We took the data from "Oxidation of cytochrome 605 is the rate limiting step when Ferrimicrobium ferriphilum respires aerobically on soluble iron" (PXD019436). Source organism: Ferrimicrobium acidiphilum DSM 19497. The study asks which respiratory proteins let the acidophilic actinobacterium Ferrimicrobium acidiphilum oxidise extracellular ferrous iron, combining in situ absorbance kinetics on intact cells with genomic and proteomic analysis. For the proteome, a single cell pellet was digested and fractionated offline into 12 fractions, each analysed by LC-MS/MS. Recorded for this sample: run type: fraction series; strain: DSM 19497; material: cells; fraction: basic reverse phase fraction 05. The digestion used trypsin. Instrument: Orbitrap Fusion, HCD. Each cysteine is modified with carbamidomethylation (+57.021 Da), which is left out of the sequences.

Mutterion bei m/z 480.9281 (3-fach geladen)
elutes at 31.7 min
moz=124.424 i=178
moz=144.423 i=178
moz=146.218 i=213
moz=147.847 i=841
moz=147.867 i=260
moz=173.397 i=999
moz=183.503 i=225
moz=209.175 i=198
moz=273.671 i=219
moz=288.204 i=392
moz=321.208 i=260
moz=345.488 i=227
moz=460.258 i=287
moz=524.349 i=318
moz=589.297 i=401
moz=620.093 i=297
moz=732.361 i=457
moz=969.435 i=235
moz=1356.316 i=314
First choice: TPVLIEAQEGDLR
How sure: very likely
Also possible: none in contention
Modified residues: none | Elemental formula: C62H105N17O22 | Theoretical neutral mass: 1439.7620 Da | Explained intensity: 22% | Bonds covered: 4 of 12 | Protein: Prolyl tripeptidyl peptidase (ptpA3, A0A0D8FQ80) | Position in protein: 586-598 | Species: Ferrimicrobium acidiphilum
Assignments: {"288.20": "y2", "460.26": "y4", "524.35": "b5", "589.30": "y5"}